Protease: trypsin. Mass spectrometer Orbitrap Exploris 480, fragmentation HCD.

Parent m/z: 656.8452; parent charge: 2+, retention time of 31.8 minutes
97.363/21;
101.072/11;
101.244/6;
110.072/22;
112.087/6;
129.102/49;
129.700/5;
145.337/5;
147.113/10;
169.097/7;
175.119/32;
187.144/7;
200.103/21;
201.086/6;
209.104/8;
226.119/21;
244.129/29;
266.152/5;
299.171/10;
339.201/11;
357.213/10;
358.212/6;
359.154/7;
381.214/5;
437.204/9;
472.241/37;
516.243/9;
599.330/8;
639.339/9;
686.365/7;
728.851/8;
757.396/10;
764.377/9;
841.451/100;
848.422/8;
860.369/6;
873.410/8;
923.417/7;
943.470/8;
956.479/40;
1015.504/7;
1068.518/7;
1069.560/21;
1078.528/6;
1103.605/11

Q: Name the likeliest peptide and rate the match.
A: DKLDPEQLAQR, probability 99%

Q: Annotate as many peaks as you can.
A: y7 = 841.45; y8 = 956.48; b4 = 472.24; y1 = 175.12; b2 = 244.13; b2-H2O = 226.12; y9 = 1069.56; int AQ = 200.10; b3-H2O = 339.20; immonium Q = 101.07; b3 = 357.21; y10^2 = 599.33; immonium R-NH3 = 112.09

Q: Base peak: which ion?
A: m/z 841.451 is identified as y7, representing the last 7 residues (PEQLAQR), charge 1+.

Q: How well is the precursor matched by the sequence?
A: The computed m/z is 656.8464; the error is therefore -1.9 ppm.

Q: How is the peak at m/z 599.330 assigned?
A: m/z 599.330 = y10^2; the last 10 residues (KLDPEQLAQR), charge 2+.

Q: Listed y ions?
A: y1, y7, y8, y9 and y10.